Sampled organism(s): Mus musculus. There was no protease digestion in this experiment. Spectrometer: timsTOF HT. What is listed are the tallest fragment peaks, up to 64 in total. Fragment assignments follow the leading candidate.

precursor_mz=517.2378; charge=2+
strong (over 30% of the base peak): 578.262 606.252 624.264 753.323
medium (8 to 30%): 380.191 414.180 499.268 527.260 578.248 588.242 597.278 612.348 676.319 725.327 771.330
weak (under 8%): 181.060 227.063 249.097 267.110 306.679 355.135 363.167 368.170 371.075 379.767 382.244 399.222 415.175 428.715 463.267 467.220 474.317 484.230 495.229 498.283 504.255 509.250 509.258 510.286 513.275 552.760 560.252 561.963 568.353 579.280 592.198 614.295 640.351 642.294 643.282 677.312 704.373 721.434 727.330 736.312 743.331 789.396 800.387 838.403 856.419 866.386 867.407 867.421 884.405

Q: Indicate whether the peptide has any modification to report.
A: No, nothing to report.

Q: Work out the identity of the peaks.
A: 227.063 b2-H2O, 380.191 IEH internal, 414.180 EHF internal, 527.260 IEHF internal, 606.252 b5-H2O, 624.264 b5, 676.319 y5, 743.331 a6, 753.323 b6-H2O, 771.330 b6, 789.396 y6, 856.419 a7, 884.405 b7

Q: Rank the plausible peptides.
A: EDIEHFLM 0.99